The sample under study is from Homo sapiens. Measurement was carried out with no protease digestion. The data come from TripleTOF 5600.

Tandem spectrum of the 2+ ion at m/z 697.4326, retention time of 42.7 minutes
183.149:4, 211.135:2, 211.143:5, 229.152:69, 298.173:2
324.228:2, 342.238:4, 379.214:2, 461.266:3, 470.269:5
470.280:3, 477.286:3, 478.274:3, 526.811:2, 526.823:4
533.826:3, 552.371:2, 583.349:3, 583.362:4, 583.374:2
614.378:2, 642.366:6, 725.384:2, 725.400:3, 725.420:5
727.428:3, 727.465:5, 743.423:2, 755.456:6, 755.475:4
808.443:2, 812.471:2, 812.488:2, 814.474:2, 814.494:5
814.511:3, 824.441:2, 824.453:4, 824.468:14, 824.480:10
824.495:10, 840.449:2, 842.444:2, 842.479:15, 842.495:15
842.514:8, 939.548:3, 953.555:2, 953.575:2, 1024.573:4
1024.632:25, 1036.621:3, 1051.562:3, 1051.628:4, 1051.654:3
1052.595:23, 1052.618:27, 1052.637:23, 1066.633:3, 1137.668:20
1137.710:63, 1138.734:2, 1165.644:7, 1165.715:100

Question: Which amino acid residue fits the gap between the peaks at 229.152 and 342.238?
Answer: Spacing 113.086 -> leucine or isoleucine (L/I), residue mass 113.084.

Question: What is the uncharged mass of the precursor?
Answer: 1392.851 Da, where the mass equals 2 times (m/z − 1.00728).

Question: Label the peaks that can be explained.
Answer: y2+ +PL = 229.152; y3+ +L = 342.238; y5+ +PL = 552.371; b6+ = 642.366; b7+ +L = 755.456; b8+ +S = 842.495; b9+ +P = 939.548; b9++ = 470.269; b10+ +L = 1052.618; b10++ = 526.811; b11+ +L = 1165.715; b11++ = 583.362; y2-H2O+ = 211.143; y3-H2O+ = 324.228; b5-H2O+ = 477.286; b5-NH3+ = 478.274; b8-H2O+ = 824.480; b9-H2O++ = 461.266; a6+ = 614.378; a7+ = 727.465; a8+ = 814.494; a10+ = 1024.632; a11+ = 1137.710; internal-LSP = 298.173

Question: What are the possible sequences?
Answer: VPRAAFLSPLLPL, very strong

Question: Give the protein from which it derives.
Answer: Endoplasmic reticulum resident protein 29 (ERP29, P30040), residues 5 to 17.

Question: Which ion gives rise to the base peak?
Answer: Peak at m/z 1165.715, assigned b11+: the first 11 residues (VPRAAFLSPLL), charge 1+.

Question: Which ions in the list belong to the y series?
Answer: y2, y3 and y5.

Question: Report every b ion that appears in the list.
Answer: b6, b7, b8, b9, b10 and b11.